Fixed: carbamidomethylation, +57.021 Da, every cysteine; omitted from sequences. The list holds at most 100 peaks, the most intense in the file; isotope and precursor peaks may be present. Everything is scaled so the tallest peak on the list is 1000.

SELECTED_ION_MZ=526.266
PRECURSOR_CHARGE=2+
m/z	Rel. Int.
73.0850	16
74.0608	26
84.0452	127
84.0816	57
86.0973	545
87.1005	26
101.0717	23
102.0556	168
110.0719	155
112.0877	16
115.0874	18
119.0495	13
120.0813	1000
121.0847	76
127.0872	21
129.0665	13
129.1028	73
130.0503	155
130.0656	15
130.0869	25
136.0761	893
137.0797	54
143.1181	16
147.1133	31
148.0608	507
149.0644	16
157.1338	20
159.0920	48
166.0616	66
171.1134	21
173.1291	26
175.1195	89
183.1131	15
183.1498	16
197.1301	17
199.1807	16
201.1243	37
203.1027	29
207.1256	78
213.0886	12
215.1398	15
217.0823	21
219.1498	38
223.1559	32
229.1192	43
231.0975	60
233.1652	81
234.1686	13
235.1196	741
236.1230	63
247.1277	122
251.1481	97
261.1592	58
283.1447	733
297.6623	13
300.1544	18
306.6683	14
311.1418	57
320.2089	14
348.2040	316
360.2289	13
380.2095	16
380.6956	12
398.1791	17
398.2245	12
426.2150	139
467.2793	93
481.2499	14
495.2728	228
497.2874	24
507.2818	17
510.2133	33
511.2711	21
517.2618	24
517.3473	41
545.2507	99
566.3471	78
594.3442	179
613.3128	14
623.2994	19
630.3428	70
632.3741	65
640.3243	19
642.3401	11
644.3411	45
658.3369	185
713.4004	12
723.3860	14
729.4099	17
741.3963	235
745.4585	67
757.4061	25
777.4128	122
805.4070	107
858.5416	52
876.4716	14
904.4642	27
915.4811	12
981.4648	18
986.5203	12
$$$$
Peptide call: FYPHIFVE [near certain]
Mods: none
Chemical formula: C54H70N10O12
Cleavages seen: 6 of 7
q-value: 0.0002
Observed mass: 1050.517 Da
Order not shown by the fragments: F1-Y2
Fragment assignments: y1 +E 148.0608; y2 +V 247.1277; y4 +IF 507.2818; y5 +H 644.3411; y6 +P 741.3963; b2 +FY 311.1418; b4 +PH 545.2507; b5 +I 658.3369; b6 +F 805.4070; b7 +V 904.4642; y1-H2O 130.0503; y2-H2O 229.1192; y6-H2O 723.3860; b5-H2O 640.3243; a2 283.1447; a5 630.3428; a6 777.4128; p-H2O²⁺ 517.2618; internal PH-CO 207.1256; internal IF-CO 233.1652; internal PH 235.1196; internal IF 261.1592; internal PHI 348.2040; internal IFV 360.2289; internal PHIF 495.2728; internal HIFV 497.2874; internal YPHI 511.2711; internal PHIFV 594.3442; imm. E-H2O 84.0452; imm. L/I 86.0973; imm. E 102.0556; imm. H 110.0719; imm. F 120.0813; imm. Y 136.0761; imm. L/I 13C 87.1005; imm. F 13C 121.0847; imm. Y 13C 137.0797; y1 13C 149.0644; internal IF-CO 13C 234.1686; internal PH 13C 236.1230

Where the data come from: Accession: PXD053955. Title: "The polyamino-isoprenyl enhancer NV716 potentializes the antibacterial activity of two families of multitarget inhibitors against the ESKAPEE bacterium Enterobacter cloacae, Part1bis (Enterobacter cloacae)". Sample from Enterobacter cloacae. Proteins were subjected to digestion with trypsin. The peptides were measured on Q Exactive Plus. Fragment m/z values are singly charged equivalents where a charge could be assigned, and as recorded otherwise.